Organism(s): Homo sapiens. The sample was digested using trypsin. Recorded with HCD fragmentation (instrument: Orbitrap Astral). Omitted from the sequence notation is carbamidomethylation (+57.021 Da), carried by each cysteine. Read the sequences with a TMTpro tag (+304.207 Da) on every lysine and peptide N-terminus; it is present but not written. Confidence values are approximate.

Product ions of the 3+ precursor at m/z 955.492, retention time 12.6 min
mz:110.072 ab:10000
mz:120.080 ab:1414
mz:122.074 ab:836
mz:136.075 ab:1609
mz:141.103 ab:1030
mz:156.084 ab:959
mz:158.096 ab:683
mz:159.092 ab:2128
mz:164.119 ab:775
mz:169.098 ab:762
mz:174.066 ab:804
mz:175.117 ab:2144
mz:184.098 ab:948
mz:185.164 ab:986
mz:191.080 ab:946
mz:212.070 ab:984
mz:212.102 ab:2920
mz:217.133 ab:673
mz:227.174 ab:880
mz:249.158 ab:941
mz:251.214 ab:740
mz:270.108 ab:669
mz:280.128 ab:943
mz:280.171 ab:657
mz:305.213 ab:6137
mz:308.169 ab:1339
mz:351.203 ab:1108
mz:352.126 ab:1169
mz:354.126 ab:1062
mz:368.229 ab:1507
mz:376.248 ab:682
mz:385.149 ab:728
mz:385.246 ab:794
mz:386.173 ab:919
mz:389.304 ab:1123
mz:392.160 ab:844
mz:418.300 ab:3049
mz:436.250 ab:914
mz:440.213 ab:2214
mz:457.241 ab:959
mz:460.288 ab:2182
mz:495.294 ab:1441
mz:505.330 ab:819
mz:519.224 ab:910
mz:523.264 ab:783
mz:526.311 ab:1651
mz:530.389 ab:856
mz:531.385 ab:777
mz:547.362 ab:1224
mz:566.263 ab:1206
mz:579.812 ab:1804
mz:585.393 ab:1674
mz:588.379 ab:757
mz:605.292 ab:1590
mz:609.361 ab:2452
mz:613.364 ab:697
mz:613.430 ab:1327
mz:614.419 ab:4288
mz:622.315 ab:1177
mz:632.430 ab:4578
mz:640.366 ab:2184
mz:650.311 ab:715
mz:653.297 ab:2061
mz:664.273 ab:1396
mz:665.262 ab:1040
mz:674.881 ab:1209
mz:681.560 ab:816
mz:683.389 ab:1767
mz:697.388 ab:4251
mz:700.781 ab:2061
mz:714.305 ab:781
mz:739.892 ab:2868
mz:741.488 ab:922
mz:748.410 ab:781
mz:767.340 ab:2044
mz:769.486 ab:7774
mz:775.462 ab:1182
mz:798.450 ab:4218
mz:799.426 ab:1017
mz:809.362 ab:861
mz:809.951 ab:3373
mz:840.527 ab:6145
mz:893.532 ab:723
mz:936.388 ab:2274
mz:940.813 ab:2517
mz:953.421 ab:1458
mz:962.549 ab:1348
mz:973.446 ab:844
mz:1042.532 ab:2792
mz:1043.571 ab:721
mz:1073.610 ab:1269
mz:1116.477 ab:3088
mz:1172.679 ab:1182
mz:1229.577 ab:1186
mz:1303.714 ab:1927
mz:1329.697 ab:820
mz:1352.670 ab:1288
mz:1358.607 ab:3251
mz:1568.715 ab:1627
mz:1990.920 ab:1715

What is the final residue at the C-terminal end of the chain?
R (arginine).

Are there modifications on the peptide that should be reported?
No, none.

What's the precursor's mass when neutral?
In daltons, 2863.454, from (m/z − 1.00728) × 3.

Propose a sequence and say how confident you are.
1. IITHAPNLDNIELYWNSYNNR, 99%

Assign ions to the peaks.
175.117 -> y1+, 566.263 -> y4+, 653.297 -> y5+, 767.340 -> y6+, 953.421 -> y7+, 1116.477 -> y8+, 1229.577 -> y9+, 1358.607 -> y10+, 418.300 -> b1+, 531.385 -> b2+, 632.430 -> b3+, 769.486 -> b4+, 385.246 -> b4++, 840.527 -> b5+, 526.311 -> b7++, 640.366 -> b9++, 697.388 -> b10++, 386.173 -> y3-NH3+, 936.388 -> y7-NH3+, 1568.715 -> y12-NH3+, 614.419 -> b3-H2O+, 376.248 -> b4-H2O++, 460.288 -> b6-H2O++, 809.951 -> b12-NH3++, 741.488 -> a4+, 141.103 -> int. AP-CO, 169.098 -> int. AP, 212.102 -> int. PN, 440.213 -> int. PNLD, 110.072 -> H immonium, 136.075 -> Y immonium, 159.092 -> W immonium, 305.213 -> cleaved tag

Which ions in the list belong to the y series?
y1, y4, y5, y6, y7, y8, y9 and y10.